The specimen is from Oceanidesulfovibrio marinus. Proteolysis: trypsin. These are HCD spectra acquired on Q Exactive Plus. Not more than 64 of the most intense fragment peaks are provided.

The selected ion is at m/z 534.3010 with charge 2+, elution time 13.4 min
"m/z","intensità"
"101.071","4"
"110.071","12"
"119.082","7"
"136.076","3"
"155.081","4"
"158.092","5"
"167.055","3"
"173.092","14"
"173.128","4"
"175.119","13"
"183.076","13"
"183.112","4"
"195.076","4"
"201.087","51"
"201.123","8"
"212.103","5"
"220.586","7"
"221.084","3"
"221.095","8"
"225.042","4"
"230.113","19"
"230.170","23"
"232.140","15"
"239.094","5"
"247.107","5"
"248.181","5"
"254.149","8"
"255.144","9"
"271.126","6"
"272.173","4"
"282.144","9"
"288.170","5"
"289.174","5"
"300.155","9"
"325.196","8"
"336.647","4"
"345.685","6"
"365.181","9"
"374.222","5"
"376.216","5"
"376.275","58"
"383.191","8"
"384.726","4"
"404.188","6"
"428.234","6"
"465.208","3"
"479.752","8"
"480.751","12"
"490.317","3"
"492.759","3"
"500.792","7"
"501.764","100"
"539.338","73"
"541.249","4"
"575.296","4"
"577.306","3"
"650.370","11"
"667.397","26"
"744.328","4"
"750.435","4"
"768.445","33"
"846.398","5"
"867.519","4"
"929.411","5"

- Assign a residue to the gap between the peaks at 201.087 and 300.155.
  The interval measures 99.068 and matches valine (V), residue mass 99.068.

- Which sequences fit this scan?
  {"EAVTQYK[TMT6plex]": 0.98}

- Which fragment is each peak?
  376.28 y1; 539.34 y2; 667.40 y3; 768.45 y4; 384.73 y4 2+; 867.52 y5; 201.09 b2; 300.16 b3; 650.37 y3-NH3; 750.44 y4-H2O; 376.22 y4-NH3 2+; 183.08 b2-H2O; 282.14 b3-H2O; 383.19 b4-H2O; 173.09 a2; 173.13 int(VT-CO); 183.11 int(VT-H2O); 201.12 int(VT); 212.10 int(TQ-H2O); 230.11 int(TQ); 101.07 immonium Q; 136.08 immonium Y; 230.17 cleaved tag